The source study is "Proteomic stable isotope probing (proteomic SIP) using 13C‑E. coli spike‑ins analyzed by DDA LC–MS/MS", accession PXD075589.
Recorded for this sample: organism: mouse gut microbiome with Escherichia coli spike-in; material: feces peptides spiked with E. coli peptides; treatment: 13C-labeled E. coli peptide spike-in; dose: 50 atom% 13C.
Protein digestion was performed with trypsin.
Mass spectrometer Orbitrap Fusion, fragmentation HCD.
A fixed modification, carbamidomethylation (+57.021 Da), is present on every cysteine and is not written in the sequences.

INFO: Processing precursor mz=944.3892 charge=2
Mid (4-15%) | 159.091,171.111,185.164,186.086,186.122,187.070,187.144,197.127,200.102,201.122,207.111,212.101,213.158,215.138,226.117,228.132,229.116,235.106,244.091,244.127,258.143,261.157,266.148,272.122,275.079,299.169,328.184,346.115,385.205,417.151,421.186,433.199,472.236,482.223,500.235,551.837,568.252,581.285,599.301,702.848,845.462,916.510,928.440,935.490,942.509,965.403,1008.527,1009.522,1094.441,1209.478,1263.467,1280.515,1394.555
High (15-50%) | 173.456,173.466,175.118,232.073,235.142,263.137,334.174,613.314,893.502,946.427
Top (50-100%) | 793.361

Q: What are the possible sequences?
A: YVACNADEGDPGAFMDR (very high)

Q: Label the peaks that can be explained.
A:
mz,ion
793.361,y7
175.118,y1
235.142,a2
263.137,b2
334.174,b3
965.403,y9
1209.478,y11
568.252,y4
1280.515,y12
1394.555,y13
421.186,y3
346.115,int(ACN)
417.151,int(ACNA)
1094.441,y10
226.117,int(PGA)

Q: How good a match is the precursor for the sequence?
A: The mass error is +4.0 ppm, as the calculated m/z is 944.3855.

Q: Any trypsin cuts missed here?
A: Zero.

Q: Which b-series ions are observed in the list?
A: b2 and b3.

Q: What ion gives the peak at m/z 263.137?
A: m/z 263.137 is assigned as b2, that is, the first 2 residues (YV), charge 1+.